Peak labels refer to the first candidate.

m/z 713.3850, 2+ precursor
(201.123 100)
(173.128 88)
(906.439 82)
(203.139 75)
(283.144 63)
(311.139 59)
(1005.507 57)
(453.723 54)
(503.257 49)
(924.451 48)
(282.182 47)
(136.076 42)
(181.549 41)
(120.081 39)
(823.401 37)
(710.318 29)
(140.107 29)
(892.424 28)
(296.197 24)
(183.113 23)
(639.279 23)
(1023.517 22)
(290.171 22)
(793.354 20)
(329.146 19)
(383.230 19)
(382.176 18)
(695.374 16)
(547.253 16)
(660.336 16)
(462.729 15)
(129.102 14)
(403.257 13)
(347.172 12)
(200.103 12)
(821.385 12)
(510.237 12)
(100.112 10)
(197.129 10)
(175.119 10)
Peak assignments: 120.081 = Imm-F; 136.076 = Imm-Y; 173.128 = internal-TV-CO; 183.113 = internal-TV-H2O; 200.103 = internal-AQ; 201.123 = internal-TV; 203.139 = y2; 283.144 = a2; 290.171 = y3; 311.139 = b2; 329.146 = internal-AQE; 347.172 = internal-FAQ; 382.176 = b3; 403.257 = y4; 510.237 = b4; 639.279 = b5; 710.318 = b6; 823.401 = b7; 906.439 = b8-H2O; 924.451 = b8; 1005.507 = b9-H2O; 1023.517 = b9
Likeliest peptide: YFAQEALTVLSLA (secure, 99%)
PTMs: none; Monoisotopic mass: 1424.7551 Da; Precursor mass error: +0.2 ppm; Cleavages seen: 10 of 12; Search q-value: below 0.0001; From protein: Serine/threonine-protein phosphatase 2A 65 kDa regulatory subunit A alpha isoform (PPP2R1A, P30153); Residues: 577-589; Neutral mass: 1424.755 Da

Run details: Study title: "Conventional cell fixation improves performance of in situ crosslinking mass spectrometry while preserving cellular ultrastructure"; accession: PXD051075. Species in the dataset: Escherichia coli and Homo sapiens. The sample: strain: A549; material: cells; treatment: no fixation; dose: 1 mM labeling reagent; time: 30 min labeling; medium: Ham's F-12K with 10% FBS. The protease used was trypsin. MS instrument: Orbitrap Eclipse | fragmentation: HCD.